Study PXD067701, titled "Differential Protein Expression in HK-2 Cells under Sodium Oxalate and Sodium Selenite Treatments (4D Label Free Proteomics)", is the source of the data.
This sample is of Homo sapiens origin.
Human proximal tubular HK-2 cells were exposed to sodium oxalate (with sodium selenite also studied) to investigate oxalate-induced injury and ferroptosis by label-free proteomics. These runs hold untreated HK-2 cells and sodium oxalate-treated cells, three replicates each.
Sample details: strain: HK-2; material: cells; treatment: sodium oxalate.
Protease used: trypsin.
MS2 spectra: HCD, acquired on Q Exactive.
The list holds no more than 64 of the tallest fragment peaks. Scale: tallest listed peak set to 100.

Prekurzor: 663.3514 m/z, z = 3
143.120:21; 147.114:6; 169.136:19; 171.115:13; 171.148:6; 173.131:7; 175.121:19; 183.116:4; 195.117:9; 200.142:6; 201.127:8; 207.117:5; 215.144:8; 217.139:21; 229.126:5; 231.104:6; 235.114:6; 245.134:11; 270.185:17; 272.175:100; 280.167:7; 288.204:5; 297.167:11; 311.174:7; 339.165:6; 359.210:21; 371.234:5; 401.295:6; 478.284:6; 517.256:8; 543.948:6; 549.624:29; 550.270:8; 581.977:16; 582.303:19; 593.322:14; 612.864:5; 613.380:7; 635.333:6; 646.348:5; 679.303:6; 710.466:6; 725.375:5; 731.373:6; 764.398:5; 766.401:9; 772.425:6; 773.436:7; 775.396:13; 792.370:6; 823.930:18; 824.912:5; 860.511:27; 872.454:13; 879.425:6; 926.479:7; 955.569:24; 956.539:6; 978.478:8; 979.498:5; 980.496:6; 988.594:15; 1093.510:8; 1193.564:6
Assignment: LMPPPFLVDVDGNPHPSR (highly likely)
PTMs: none
Molecular formula: C90H138N24O25S
Calculated monoisotopic mass: 1986.9986 Da
Mass error: +17.0 ppm
Bond coverage: 10 of 17
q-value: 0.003
From protein: PH-interacting protein (PHIP, Q8WWQ0)
Residues: 584-601
Taxon: Homo sapiens
Observed mass: 1987.032 Da
Specificity: one end was not made by the enzyme
Order not shown by the fragments: L1-M2, P5-V8, G12-N13, P14-H15, P16-S17
Peaks accounted for:
143.120:21 = n/a; 147.114:6 = n/a; 169.136:19 = n/a; 171.115:13 = n/a; 171.148:6 = n/a; 173.131:7 = n/a; 175.121:19 = y1+; 183.116:4 = n/a; 195.117:9 = n/a; 200.142:6 = n/a; 201.127:8 = n/a; 207.117:5 = n/a; 215.144:8 = n/a; 217.139:21 = a2+; 229.126:5 = n/a; 231.104:6 = n/a; 235.114:6 = n/a; 245.134:11 = b2+; 270.185:17 = n/a; 272.175:100 = n/a; 280.167:7 = n/a; 288.204:5 = n/a; 297.167:11 = y5++; 311.174:7 = n/a; 339.165:6 = n/a; 359.210:21 = y3+; 371.234:5 = n/a; 401.295:6 = n/a; 478.284:6 = n/a; 517.256:8 = n/a; 543.948:6 = n/a; 549.624:29 = y15+++; 550.270:8 = n/a; 581.977:16 = n/a; 582.303:19 = n/a; 593.322:14 = y5+; 612.864:5 = n/a; 613.380:7 = n/a; 635.333:6 = n/a; 646.348:5 = n/a; 679.303:6 = n/a; 710.466:6 = n/a; 725.375:5 = n/a; 731.373:6 = n/a; 764.398:5 = y7+; 766.401:9 = y14-H2O++; 772.425:6 = n/a; 773.436:7 = n/a; 775.396:13 = y14++; 792.370:6 = n/a; 823.930:18 = y15++; 824.912:5 = n/a; 860.511:27 = n/a; 872.454:13 = y16++; 879.425:6 = y8+; 926.479:7 = n/a; 955.569:24 = n/a; 956.539:6 = n/a; 978.478:8 = y9+; 979.498:5 = n/a; 980.496:6 = n/a; 988.594:15 = n/a; 1093.510:8 = y10+; 1193.564:6 = n/a